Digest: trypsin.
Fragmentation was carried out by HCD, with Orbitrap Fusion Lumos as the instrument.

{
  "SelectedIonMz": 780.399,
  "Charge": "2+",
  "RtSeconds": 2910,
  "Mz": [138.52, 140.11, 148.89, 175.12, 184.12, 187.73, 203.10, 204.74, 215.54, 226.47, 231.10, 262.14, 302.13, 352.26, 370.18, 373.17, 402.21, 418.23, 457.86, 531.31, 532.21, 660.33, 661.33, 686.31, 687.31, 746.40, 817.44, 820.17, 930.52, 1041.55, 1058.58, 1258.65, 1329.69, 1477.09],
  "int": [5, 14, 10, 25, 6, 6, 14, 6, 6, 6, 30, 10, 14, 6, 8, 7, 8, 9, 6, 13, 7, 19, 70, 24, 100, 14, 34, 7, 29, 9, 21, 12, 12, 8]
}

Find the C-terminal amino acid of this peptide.
That is lysine (K).

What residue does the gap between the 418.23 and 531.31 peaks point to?
It works out to 113.08, which fits leucine or isoleucine (L/I) (residue mass 113.08).

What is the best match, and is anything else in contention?
TEAAEQIASQLGVDK, probability 99%

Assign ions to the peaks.
y2 (262.14); y4 (418.23); y5 (531.31); y7 (746.40); y8 (817.44); y9 (930.52); y10 (1058.58); y12 (1258.65); y13 (1329.69); b2 (231.10); b3 (302.13); b4 (373.17); y10-17 (1041.55); a2 (203.10)

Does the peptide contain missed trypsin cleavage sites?
None were missed.